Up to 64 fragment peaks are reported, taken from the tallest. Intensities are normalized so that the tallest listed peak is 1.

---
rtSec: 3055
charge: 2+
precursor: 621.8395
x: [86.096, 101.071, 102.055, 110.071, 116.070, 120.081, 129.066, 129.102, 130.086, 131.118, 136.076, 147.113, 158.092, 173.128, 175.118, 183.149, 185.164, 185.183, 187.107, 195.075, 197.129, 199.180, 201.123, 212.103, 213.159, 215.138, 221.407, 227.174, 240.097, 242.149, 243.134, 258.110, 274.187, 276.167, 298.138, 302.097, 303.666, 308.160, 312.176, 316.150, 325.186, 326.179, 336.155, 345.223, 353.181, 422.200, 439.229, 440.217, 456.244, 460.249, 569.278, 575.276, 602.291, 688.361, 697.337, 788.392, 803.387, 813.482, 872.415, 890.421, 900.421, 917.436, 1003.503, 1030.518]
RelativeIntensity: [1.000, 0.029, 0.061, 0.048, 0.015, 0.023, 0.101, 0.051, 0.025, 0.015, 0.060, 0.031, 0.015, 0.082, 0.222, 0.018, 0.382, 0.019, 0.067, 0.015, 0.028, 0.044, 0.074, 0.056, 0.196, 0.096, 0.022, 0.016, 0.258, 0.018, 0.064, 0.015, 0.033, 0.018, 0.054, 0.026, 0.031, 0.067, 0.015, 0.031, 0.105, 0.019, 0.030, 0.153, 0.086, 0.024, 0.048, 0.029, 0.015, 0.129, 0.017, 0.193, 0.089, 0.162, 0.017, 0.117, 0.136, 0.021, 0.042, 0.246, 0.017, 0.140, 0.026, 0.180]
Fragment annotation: 175.118 is y1 +R | 276.167 is y2 +T | 439.229 is y3 +Y | 602.291 is y4 +Y | 788.392 is y5 +K[Carboxymethyl] | 917.436 is y6 +E | 1030.518 is y7 +I | 213.159 is b2 +VI | 158.092 is y1-NH3 | 422.200 is y3-NH3 | 185.164 is a2 | 199.180 is int. II-CO | 215.138 is int. IE-CO | 227.174 is int. II | 243.134 is int. IE | 298.138 is int. EK[Carboxymethyl]-H2O | 316.150 is int. EK[Carboxymethyl] | 86.096 is imm(L/I) | 102.055 is imm(E) | 136.076 is imm(Y)
Top hit: VIIEK[Carboxymethyl]YYTR - 70% or VLIEK[Carboxymethyl]YYTR - 5%
I/L variants: identical fragment masses.
Observed mass: 1241.664 Da

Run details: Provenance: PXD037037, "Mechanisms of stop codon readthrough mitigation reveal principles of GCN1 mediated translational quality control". Species listed for the study: Caenorhabditis elegans and Homo sapiens. The peptides come from proteins digested with trypsin. Setup: Q Exactive HF, HCD.